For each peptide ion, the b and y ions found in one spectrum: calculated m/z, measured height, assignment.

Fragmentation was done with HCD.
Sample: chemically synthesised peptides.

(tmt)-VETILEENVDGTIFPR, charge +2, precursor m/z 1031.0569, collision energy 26
1) 272.172=100 <y2>
2) 329.239=100 <b1>
3) 419.240=80 <y3>
4) 458.281=180 <b2>
5) 672.413=230 <b4>
6) 690.393=999 <y6>
7) 785.497=180 <b5>
8) 914.540=210 <b6>
9) 1018.532=190 <y9>
10) 1043.582=180 <b7>
11) 1147.574=230 <y10>
12) 1256.694=120 <b9>
13) 1276.617=170 <y11>
14) 1371.720=959 <b10>
15) 1389.701=350 <y12>
16) 1502.785=120 <y13>
17) 1603.833=160 <y14>
18) 1732.875=170 <y15>
19) 1789.942=90 <b14>

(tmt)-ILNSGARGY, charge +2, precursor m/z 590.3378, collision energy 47
1) 182.081=350 <y1>
2) 239.103=140 <y2>
3) 343.254=999 <b1>
4) 395.204=90 <y3>
5) 456.338=739 <b2>
6) 523.262=130 <y5>
7) 570.381=709 <b3>
8) 610.294=200 <y6>
9) 657.413=340 <b4>
10) 714.435=500 <b5>
11) 724.337=120 <y7>
12) 785.472=180 <b6>
13) 837.421=300 <y8>

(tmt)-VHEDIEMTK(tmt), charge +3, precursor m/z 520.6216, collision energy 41
1) 233.652=190 <b2^2>
2) 298.174=160 <b3^2>
3) 329.239=220 <b1>
4) 355.687=999 <b4^2>
5) 376.276=220 <y1>
6) 412.229=30 <b5^2>
7) 466.298=270 <b2>
8) 476.750=20 <b6^2>
9) 477.323=340 <y2>
10) 595.340=70 <b3>
11) 608.364=220 <y3>
12) 710.367=370 <b4>
13) 737.406=140 <y4>
14) 823.451=30 <b5>
15) 850.491=10 <y5>
16) 952.494=30 <b6>

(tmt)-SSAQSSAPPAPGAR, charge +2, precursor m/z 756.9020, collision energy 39
1) 175.119=539 <y1>
2) 246.156=40 <y2>
3) 303.178=30 <y3>
4) 317.202=460 <b1>
5) 333.190=20 <y7^2>
6) 400.230=599 <y4>
7) 404.234=400 <b2>
8) 471.267=60 <y5>
9) 475.271=370 <b3>
10) 568.320=160 <y6>
11) 603.330=430 <b4>
12) 665.373=999 <y7>
13) 690.362=270 <b5>
14) 736.410=230 <y8>
15) 777.394=599 <b6>
16) 823.442=210 <y9>
17) 848.431=899 <b7>
18) 910.474=270 <y10>
19) 945.484=60 <b8>
20) 1038.533=140 <y11>
21) 1042.537=10 <b9>
22) 1109.570=150 <y12>
23) 1113.574=130 <b10>
24) 1196.602=200 <y13>
25) 1267.648=10 <b12>
26) 1338.685=90 <b13>

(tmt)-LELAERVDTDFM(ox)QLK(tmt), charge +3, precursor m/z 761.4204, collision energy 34
1) 343.254=140 <b1>
2) 376.276=330 <y1>
3) 382.731=10 <y4^2>
4) 456.265=10 <y5^2>
5) 471.285=130 <b6^2>
6) 472.297=150 <b2>
7) 489.360=170 <y2>
8) 520.819=20 <b7^2>
9) 578.332=789 <b8^2>
10) 585.381=60 <b3>
11) 617.418=130 <y3>
12) 628.856=40 <b9^2>
13) 656.418=70 <b4>
14) 686.370=999 <b10^2>
15) 749.400=60 <y10^2>
16) 759.904=60 <b11^2>
17) 764.454=30 <y4>
18) 785.461=70 <b5>
19) 833.421=30 <b12^2>
20) 897.451=30 <b13^2>
21) 905.982=30 <y13^2>
22) 911.522=80 <y5>
23) 953.993=20 <b14^2>
24) 970.503=30 <y14^2>
25) 1127.597=40 <y7>
26) 1371.732=10 <b10>

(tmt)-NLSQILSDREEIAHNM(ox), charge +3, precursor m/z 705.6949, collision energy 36
1) 166.053=240 <y1>
2) 280.096=200 <y2>
3) 344.213=80 <b1>
4) 417.155=80 <y3>
5) 457.297=70 <b2>
6) 488.192=30 <y4>
7) 508.235=20 <y8^2>
8) 544.329=60 <b3>
9) 628.862=40 <b9^2>
10) 672.388=200 <b4>
11) 693.383=40 <b10^2>
12) 757.904=539 <b11^2>
13) 785.472=100 <b5>
14) 814.446=529 <b12^2>
15) 849.965=999 <b13^2>
16) 898.556=80 <b6>
17) 918.494=90 <b14^2>
18) 975.516=30 <b15^2>
19) 1100.615=40 <b8>

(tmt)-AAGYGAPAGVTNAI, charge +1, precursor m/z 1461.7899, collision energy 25
1) 372.244=60 <b2>
2) 429.266=90 <b3>
3) 592.329=170 <b4>
4) 649.351=140 <b5>
5) 720.388=999 <b6>
6) 742.409=739 <y8>
7) 813.446=80 <y9>
8) 817.441=60 <b7>
9) 870.468=80 <y10>
10) 888.478=220 <b8>
11) 945.499=90 <b9>
12) 1044.568=529 <b10>
13) 1090.553=100 <y12>
14) 1145.615=180 <b11>
15) 1161.590=110 <y13>
16) 1259.658=160 <b12>
17) 1330.695=230 <b13>

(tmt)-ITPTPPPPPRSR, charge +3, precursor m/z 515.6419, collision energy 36
1) 175.119=100 <y1>
2) 306.682=50 <y5^2>
3) 343.254=150 <b1>
4) 355.209=240 <y6^2>
5) 403.735=340 <y7^2>
6) 444.302=430 <b2>
7) 452.262=420 <y8^2>
8) 502.785=10 <y9^2>
9) 515.305=220 <y4>
10) 551.312=30 <y10^2>
11) 601.836=40 <y11^2>
12) 612.358=270 <y5>
13) 642.402=999 <b4>
14) 685.903=20 <b11^2>
15) 709.410=569 <y6>
16) 806.463=390 <y7>
17) 903.516=90 <y8>